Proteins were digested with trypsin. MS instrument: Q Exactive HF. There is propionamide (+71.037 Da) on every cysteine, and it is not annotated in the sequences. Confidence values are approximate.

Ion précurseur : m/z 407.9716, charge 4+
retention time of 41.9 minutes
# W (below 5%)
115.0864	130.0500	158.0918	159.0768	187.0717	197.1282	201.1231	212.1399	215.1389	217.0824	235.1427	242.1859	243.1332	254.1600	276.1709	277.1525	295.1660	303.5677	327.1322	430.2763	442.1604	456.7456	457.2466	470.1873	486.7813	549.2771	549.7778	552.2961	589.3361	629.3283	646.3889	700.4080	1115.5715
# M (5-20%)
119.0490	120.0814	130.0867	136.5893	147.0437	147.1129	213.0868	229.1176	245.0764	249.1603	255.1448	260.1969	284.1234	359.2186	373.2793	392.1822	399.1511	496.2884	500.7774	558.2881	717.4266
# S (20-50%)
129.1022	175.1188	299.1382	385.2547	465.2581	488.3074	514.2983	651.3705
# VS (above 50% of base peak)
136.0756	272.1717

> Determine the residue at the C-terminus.
R (arginine).

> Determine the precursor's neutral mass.
1627.857 Da, calculated as (m/z − 1.00728) × 4.

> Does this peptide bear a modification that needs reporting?
Negative.

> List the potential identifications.
KFKLEAPDADELPR
Match confidence: 99%

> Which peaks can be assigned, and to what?
175.1188 y1; 272.1717 y2; 136.5893 y2++; 385.2547 y3; 514.2983 y4; 629.3283 y5; 276.1709 b2; 646.3889 b5; 717.4266 b6; 359.2186 b6++; 465.2581 b8++; 500.7774 b9++; 1115.5715 b10; 558.2881 b10++; 158.0918 y1-NH3; 254.1600 y2-H2O; 255.1448 y2-NH3; 496.2884 y4-H2O; 700.4080 b6-NH3; 456.7456 b8-NH3++; 549.7778 b10-NH3++; 159.0768 internal-DA-CO; 187.0717 internal-DA; 213.0868 internal-PD; 215.1389 internal-LE-CO; 217.0824 internal-DE-CO; 242.1859 internal-KL; 243.1332 internal-LE; 245.0764 internal-DE; 284.1234 internal-APD; 399.1511 internal-PDAD; 120.0814 imm. F

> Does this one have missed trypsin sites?
After K1 and K3; 2 in total.

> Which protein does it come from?
Aconitate hydratase, mitochondrial (ACO2, P20004), residues 521 to 534.